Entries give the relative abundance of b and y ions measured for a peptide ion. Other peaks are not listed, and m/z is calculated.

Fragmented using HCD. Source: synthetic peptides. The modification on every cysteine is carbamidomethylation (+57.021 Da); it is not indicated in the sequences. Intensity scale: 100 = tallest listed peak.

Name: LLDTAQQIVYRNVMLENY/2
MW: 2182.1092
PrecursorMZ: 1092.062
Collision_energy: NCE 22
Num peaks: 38
182.081 25 y1
227.175 15 b2
296.124 95 y2
342.202 21 b3
425.167 52 y3
443.250 17 b4
514.287 27 b5
538.251 58 y4
642.346 29 b6
651.364 7 b11++
669.291 56 y5
708.386 32 b12++
757.920 87 b13++
768.360 5 y6
770.404 51 b7
771.393 18 y12++
823.440 64 b14++
835.422 2 y13++
879.982 31 b15++
882.403 5 y7
883.488 49 b8
944.503 42 b16++
982.557 32 b9
1001.525 17 b17++
1038.504 59 y8
1145.620 16 b10
1201.567 66 y9
1300.635 75 y10
1413.719 39 y11
1415.764 24 b12
1514.833 100 b13
1541.778 29 y12
1645.873 85 b14
1669.837 20 y13
1740.874 8 y14
1758.957 62 b15
1888.000 19 b16
1956.948 2 y16

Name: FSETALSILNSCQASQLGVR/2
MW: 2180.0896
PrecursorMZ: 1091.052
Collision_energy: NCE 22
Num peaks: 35
175.119 21 y1
274.187 6 y2
331.209 41 y3
444.293 24 y4
465.198 5 b4
536.235 13 b5
553.275 1 y10++
572.352 15 y5
649.319 27 b6
659.383 30 y6
730.421 20 y7
736.351 14 b7
823.438 8 y15++
849.435 18 b8
858.479 15 y8
858.957 2 y16++
909.481 10 y17++
962.519 20 b9
974.002 7 y18++
1018.510 25 y9
1076.562 12 b10
1105.542 46 y10
1163.594 11 b11
1219.585 83 y11
1332.669 100 y12
1445.753 28 y13
1451.683 7 b13
1522.721 11 b14
1532.785 60 y14
1609.753 4 b15
1645.869 18 y15
1716.906 4 y16
1737.811 7 b16
1850.895 12 b17
1907.917 4 b18

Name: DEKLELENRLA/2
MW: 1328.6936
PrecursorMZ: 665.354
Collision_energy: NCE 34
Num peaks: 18
203.139 1 y2
245.077 8 b2
359.240 4 y3
373.172 9 b3
473.283 28 y4
486.256 27 b4
543.319 24 y9++
564.288 5 b9++
602.326 28 y5
607.841 4 y10++
615.298 8 b5
620.830 1 b10++
715.410 55 y6
728.383 2 b6
844.452 100 y7
857.425 1 b7
957.536 89 y8
1085.631 9 y9

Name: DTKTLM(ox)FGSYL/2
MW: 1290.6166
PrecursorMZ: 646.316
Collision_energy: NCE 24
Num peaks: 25
132.102 40 y1
217.082 9 b2
295.165 100 y2
345.177 8 b3
353.676 2 b6++
382.197 10 y3
427.210 9 b7++
439.219 11 y4
446.225 6 b4
455.721 18 b8++
499.237 22 b9++
538.278 1 y9++
559.309 17 b5
580.768 11 b10++
586.287 35 y5
588.802 1 y10++
706.344 41 b6
733.323 15 y6
846.407 6 y7
853.412 20 b7
910.434 22 b8
947.454 6 y8
997.466 63 b9
1075.549 11 y9
1160.529 24 b10

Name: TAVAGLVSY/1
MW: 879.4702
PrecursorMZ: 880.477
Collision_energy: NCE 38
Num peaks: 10
173.092 100 b2
182.081 16 y1
269.113 33 y2
272.160 79 b3
343.198 39 b4
368.182 3 y3
400.219 47 b5
481.266 2 y4
513.303 22 b6
612.372 1 b7

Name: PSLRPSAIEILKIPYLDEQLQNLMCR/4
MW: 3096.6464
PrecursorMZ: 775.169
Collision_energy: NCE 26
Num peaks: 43
175.119 24 y1
185.092 2 b2
335.150 44 y2
347.162 3 y5++
355.203 2 b7++
411.191 19 y6++
411.745 8 b8++
466.190 75 y3
467.733 23 y7++
476.267 34 b9++
505.980 2 b14+++
531.763 9 y8++
532.809 39 b10++
560.335 6 b15+++
579.274 37 y4
589.351 16 b11++
596.284 4 y9++
598.029 4 b16+++
636.372 26 b17+++
653.398 18 b12++
679.386 52 b18+++
693.317 97 y5
709.399 9 b7
709.940 79 b13++
716.383 8 y17+++
722.072 28 b19+++
758.466 5 b14++
802.453 7 b21+++
821.376 100 y6
839.998 32 b15++
878.162 24 b23+++
896.540 51 b16++
934.460 45 y7
951.526 17 b9
954.054 50 b17++
1018.575 40 b18++
1062.518 9 y8
1064.610 10 b10
1074.071 5 y17++
1082.604 74 b19++
1139.146 24 b20++
1177.694 8 b11
1260.197 5 b22++

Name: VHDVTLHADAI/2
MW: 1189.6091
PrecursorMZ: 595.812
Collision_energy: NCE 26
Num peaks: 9
237.135 84 b2
352.162 20 b3
401.714 17 b7++
437.233 12 b8++
494.746 68 b9++
530.265 100 b10++
546.278 95 y10++
802.421 17 b7
954.489 70 y9

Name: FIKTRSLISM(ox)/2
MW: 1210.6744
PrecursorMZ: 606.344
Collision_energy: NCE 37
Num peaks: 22
166.053 81 y1
253.085 100 y2
261.160 11 b2
323.705 1 b5++
366.169 4 y3
367.221 4 b6++
389.255 1 b3
423.763 7 b7++
476.268 17 y8++
480.305 4 b8++
490.302 4 b4
523.821 4 b9++
532.810 5 y9++
646.404 8 b5
722.387 7 y6
733.436 12 b6
823.434 38 y7
846.520 41 b7
951.529 68 y8
959.604 31 b8
1046.636 8 b9
1064.613 6 y9

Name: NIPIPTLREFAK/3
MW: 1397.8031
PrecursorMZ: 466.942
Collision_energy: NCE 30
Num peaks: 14
147.113 7 y1
183.113 13 y3++
218.150 1 y2
228.134 12 b2
365.218 1 y3
432.751 1 y7++
481.277 100 y8++
537.819 9 y9++
586.345 28 y10++
650.362 1 y5
763.446 2 y6
864.494 3 y7
961.547 76 y8
1074.631 1 y9

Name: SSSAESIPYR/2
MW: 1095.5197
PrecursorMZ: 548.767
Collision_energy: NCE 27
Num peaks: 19
175.071 20 b2
175.119 5 y1
262.103 6 b3
333.140 6 b4
338.182 3 y2
382.701 2 y6++
418.219 5 y7++
435.235 100 y3
461.735 4 y8++
462.183 6 b5
505.251 2 y9++
548.319 25 y4
549.215 3 b6
635.351 75 y5
662.299 2 b7
764.394 59 y6
835.431 31 y7
922.463 36 y8
1009.495 1 y9